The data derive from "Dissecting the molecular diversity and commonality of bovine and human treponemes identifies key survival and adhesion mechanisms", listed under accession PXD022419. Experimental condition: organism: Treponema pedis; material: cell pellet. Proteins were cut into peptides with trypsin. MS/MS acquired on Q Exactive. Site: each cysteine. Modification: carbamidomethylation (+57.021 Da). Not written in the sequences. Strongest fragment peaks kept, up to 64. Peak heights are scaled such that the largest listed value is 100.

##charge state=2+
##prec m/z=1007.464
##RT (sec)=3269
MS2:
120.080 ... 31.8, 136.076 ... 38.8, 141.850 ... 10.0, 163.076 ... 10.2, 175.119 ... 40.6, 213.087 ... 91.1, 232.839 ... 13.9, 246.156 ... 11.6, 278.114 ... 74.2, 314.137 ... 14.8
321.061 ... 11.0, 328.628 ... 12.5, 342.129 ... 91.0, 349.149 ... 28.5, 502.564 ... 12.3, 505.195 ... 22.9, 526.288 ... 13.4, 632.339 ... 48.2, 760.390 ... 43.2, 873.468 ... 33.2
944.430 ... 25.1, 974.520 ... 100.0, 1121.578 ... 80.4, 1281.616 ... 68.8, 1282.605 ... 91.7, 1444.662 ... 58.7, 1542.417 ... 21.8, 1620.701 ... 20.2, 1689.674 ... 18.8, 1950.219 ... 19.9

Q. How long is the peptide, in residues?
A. The peptide is 17 residues long.

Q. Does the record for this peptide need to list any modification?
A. Negative.

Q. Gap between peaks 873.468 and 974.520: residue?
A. The spacing of 101.052 matches threonine (T), whose residue mass is 101.048.

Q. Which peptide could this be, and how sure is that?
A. LDPDEYCFTIQGTEVAR
Match confidence: high
Next best: -

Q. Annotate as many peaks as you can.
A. 175.119: y1, 246.156: y2, 632.339: y6, 760.390: y7, 873.468: y8, 974.520: y9, 1121.578: y10, 1281.616: y11, 1444.662: y12, 213.087: internal-DP, 342.129: internal-PDE, 120.080: imm. F, 136.076: imm. Y